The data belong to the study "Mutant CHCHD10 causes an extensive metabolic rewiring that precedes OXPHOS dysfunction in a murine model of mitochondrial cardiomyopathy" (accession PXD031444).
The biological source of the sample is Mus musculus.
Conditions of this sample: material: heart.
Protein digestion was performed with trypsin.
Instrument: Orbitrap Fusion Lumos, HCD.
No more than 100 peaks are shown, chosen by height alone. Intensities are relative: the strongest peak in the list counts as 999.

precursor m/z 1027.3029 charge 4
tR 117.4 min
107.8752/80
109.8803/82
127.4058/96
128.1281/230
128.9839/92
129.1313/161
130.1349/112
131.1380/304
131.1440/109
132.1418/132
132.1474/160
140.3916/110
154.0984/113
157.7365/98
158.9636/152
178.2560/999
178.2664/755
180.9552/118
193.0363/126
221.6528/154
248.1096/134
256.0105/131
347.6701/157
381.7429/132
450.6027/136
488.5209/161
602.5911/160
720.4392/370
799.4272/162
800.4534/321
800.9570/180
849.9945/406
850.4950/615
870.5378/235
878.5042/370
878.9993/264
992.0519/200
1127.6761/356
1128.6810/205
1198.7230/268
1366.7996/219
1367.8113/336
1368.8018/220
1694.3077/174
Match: (+304.21)-DVLFLK(+304.21)DC(+57.02)VGPEVENAC(+57.02)ANPAAGTVILLENLR (90%)
Calculated monoisotopic mass: 4105.1837 Da; Backbone bonds with an ion: 8 of 31; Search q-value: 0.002; Observed mass: 4105.182 Da; Order not shown by the fragments: D1-D7, P11-N19, P20-A21, G23-V25, I26-R32
Peak assignments:
* 870.54 = y7
* 1127.68 = y10
* 1198.72 = y11
* 1366.80 = y13
* 720.44 = b7^2
* 800.45 = b8^2
* 849.99 = b9^2
* 878.50 = b10^2
* 128.13 = tag reporter
* 129.13 = tag reporter
* 130.13 = tag reporter
* 131.14 = tag reporter
* 131.14 = tag reporter
* 132.14 = tag reporter
* 132.15 = tag reporter
* 800.96 = b8^2 M+1
* 850.50 = b9^2 M+1
* 879.00 = b10^2 M+1
* 1128.68 = y10 M+1
* 1367.81 = y13 M+1